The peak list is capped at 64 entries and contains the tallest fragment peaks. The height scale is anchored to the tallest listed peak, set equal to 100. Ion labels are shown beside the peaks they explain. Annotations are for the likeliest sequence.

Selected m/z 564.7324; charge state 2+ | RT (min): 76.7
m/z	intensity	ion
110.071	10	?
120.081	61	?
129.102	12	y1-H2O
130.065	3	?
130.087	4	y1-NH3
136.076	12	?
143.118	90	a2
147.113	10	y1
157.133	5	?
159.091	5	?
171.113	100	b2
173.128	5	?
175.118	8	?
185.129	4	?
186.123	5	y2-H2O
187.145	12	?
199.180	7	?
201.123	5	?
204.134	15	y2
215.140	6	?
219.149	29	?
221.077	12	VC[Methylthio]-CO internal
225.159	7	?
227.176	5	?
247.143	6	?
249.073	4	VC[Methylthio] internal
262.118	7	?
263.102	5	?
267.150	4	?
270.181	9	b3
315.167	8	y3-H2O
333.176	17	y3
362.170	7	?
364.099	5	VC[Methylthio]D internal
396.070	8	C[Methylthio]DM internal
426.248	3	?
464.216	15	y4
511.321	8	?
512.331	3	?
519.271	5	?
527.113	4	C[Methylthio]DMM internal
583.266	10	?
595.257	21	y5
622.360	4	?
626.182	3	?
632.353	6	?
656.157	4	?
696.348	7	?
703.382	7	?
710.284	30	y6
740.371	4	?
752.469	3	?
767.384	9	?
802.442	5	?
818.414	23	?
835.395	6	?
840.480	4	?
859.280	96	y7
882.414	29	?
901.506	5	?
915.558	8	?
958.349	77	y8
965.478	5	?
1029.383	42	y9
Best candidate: VAVC[Methylthio]DMMEGK, 99%
Formula: C44H77N11O15S4 | Monoisotopic mass: 1127.4483 Da | Mass error: +1.7 ppm | Intensity explained: 61% | Backbone bonds with an ion: 9 of 9 | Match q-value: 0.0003 | From protein: Ubiquitin-conjugating enzyme E2 Z (Ube2z, Q3B7D1) | Species: Rattus norvegicus

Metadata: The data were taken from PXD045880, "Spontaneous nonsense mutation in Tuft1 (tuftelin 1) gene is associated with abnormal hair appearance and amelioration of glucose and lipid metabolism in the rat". The sample was taken from Rattus norvegicus. Liver powder solubilised in 1% SDS, reduced with TCEP, alkylated with MMTS, SP4 cleanup, Lys-C/trypsin digestion, C18 desalting; 50 cm C18 nanoLC, 120 min gradient, Orbitrap Exploris 480 DDA with FAIMS (-40/-60 V). Conditions of this sample: strain: BXH6 recombinant inbred; material: liver; genotype: Tuft1 nonsense mutant. Cleavage enzyme: trypsin. Fragmentation: HCD; instrument: Orbitrap Exploris 480.